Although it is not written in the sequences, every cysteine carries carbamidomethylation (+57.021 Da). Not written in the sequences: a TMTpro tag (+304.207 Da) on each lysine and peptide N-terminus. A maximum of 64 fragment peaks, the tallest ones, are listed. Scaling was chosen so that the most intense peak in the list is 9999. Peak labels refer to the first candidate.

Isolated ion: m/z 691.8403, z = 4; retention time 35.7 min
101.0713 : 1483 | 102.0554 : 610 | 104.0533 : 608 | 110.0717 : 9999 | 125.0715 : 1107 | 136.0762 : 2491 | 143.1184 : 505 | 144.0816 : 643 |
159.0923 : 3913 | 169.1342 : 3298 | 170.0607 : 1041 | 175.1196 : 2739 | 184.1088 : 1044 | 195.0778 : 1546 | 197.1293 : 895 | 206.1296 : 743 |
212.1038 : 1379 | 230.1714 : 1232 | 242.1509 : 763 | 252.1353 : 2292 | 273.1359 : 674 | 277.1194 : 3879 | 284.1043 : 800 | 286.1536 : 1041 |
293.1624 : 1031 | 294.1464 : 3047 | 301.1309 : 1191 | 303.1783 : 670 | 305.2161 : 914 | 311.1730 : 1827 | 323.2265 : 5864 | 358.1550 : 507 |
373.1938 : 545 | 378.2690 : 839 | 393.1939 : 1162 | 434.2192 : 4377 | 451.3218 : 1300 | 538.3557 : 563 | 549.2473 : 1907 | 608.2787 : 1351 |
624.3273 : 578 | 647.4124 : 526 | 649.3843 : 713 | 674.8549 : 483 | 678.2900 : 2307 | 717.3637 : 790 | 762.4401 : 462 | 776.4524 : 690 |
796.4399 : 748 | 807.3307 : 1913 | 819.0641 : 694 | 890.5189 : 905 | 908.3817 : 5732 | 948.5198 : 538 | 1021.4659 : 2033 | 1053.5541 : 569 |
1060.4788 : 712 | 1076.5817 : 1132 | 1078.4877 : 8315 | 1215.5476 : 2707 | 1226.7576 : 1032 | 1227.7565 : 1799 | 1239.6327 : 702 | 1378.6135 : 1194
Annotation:
mz,ion
175.1196,y1
303.1783,y2
434.2192,y3
549.2473,y4
678.2900,y5
807.3307,y6
908.3817,y7
1021.4659,y8
1078.4877,y9
1215.5476,y10
608.2787,y10^2
1378.6135,y11
286.1536,y2-NH3
1060.4788,y9-H2O
169.1342,PV-CO internal
197.1293,PV internal
242.1509,LQ internal
273.1359,WN-CO internal
301.1309,WN internal
358.1550,YHG internal
101.0713,Imm-Q
102.0554,Imm-E
104.0533,Imm-M
110.0717,Imm-H
136.0762,Imm-Y
159.0923,Imm-W
305.2161,whole tag
Proposed sequence: NPVWNETLQYHGITEEDMQR [99%]
Mods: only the fixed ones; Chemical formula: C114[13C]7H183N31[15N]2O39S; Calculated monoisotopic mass: 2763.3247 Da; Mass error: +2.7 ppm; Matched intensity: 59%; Bonds covered: 11 of 19; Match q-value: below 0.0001; Protein's organism: Mus musculus; Order taken from the database: N1-Q9

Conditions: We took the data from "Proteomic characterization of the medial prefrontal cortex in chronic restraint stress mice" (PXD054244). The sample originates from Mus musculus. enzyme=trypsin. Acquisition was done on Orbitrap Fusion Lumos.